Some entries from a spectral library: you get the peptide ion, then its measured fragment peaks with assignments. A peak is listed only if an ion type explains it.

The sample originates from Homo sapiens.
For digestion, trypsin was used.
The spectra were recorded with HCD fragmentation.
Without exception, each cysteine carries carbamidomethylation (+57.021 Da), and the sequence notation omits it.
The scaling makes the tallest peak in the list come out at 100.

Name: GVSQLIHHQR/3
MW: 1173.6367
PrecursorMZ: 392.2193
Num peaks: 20
84.0453 12 imm. Q-NH3
86.0972 34 imm. L/I
101.0717 7 imm. Q
110.0720 21 imm. H
112.0876 6 imm. R-NH3
129.1028 100 a2
157.0975 15 b2
175.1196 18 y1
216.0988 33 SQ internal
289.1519 14 y4²⁺
303.1786 7 y2
329.1834 15 SQL internal
345.6945 5 y5²⁺
402.2365 8 y6²⁺
440.2377 20 y3
457.7548 8 y7-NH3²⁺
509.7828 20 y8²⁺
577.2968 27 y4
690.3809 13 y5
803.4658 10 y6
ID confidence: almost certain, 99%

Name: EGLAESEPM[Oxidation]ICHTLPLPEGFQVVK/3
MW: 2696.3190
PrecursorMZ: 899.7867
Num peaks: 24
187.0720 49 b2
201.0877 32 AE internal
246.1825 12 y2
272.1599 13 a3
276.1342 20 FQ internal
282.1454 43 b3-H2O
300.1563 37 b3
353.1825 34 b4-H2O
482.2246 13 b5-H2O
559.2545 15 PEGFQ internal
658.3202 15 PEGFQV internal
677.4018 16 y6
903.4982 82 y8
959.5239 31 y17-CH4SO²⁺
991.5201 64 y17²⁺
1067.5576 17 y19-CH4SO²⁺
1099.5548 31 y19²⁺
1113.6344 100 y10
1132.0797 12 y20-CH4SO²⁺
1164.0823 15 y20²⁺
1199.6017 19 y21²⁺
1226.7251 21 y11
1327.7699 18 y12
1464.8127 13 y13
ID confidence: highly likely, 90%

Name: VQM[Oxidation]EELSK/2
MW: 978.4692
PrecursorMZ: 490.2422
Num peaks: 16
72.0816 100 imm. V
84.0452 17 imm. E-H2O
84.0816 42 imm. K-NH3
86.0972 46 imm. L/I
101.0717 13 imm. Q
102.0557 19 imm. E
129.1028 47 y1-H2O
130.0869 29 y1-NH3
147.1133 61 y1
211.1084 13 b2-NH3
228.1349 20 b2
234.1448 24 y2
431.7033 24 y7-H2O²⁺
605.3162 9 y5
688.3547 14 y6-CH4SO
752.3514 16 y6
ID confidence: highly likely, 90%
Lower-ranked matches: LNM[Oxidation]ELSEK	less likely, 5%

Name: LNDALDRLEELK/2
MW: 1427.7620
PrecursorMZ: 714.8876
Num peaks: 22
102.0557 28 imm. E
129.1028 87 y1-H2O
130.0867 60 y1-NH3
147.1133 100 y1
211.1087 13 b2-NH3
228.1349 28 b2
260.1976 60 y2
343.1626 26 b3
371.2318 13 y3-H2O
414.1994 12 b4
543.8149 25 y9²⁺
658.3481 30 y11²⁺
706.3839 16 precursor-NH3²⁺
787.4753 18 y6
902.4998 14 y7
1015.5861 15 y8
1040.5461 24 b9
1086.6145 12 y9
1141.5944 13 a10
1169.5813 72 b10
1201.6487 21 y10
1282.6730 25 b11
ID confidence: almost certain, 99%

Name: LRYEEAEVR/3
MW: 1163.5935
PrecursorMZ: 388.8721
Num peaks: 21
84.0452 70 imm. E-H2O
86.0972 100 imm. L/I
102.0556 100 imm. E
112.0872 12 imm. R-NH3
136.0760 58 imm. Y
158.0932 18 y1-NH3
175.1195 89 y1
253.1663 49 b2-NH3
270.1928 45 b2
274.1880 86 y2
385.2202 21 y3-H2O
403.2311 54 y3
433.2596 13 b3
474.2684 58 y4
517.2601 15 y8-H2O²⁺
534.3067 16 a4
562.2994 49 b4
585.3030 15 y5-H2O
603.3123 12 y5
663.3448 13 a5
691.3435 31 b5
ID confidence: almost certain, 99%